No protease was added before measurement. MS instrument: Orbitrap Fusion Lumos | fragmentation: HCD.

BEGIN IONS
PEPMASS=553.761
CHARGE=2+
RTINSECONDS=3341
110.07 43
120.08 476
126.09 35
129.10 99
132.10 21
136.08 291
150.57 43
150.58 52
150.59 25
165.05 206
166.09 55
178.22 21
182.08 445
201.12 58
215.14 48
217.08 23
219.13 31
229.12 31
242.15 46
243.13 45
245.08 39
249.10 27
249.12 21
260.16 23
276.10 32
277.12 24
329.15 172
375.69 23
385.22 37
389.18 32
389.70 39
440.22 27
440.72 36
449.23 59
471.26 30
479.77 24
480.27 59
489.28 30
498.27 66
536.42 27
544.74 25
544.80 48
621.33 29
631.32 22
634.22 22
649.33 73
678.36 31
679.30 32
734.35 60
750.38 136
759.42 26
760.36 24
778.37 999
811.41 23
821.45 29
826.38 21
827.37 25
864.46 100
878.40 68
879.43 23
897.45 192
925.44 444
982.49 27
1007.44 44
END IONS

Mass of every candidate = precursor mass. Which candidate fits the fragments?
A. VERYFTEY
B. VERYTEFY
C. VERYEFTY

B, namely VERYTEFY.

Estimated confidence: very strong
Assignments:
182.08,y1
329.15,y2
878.40,y6
1007.44,y7
229.12,b2
385.22,b3
649.33,b5
778.37,b6
925.44,b7
631.32,b5-H2O
760.36,b6-H2O
201.12,a2
621.33,a5
750.38,a6
897.45,a7
249.12,internal EF-CO
277.12,internal EF
120.08,immonium F
136.08,immonium Y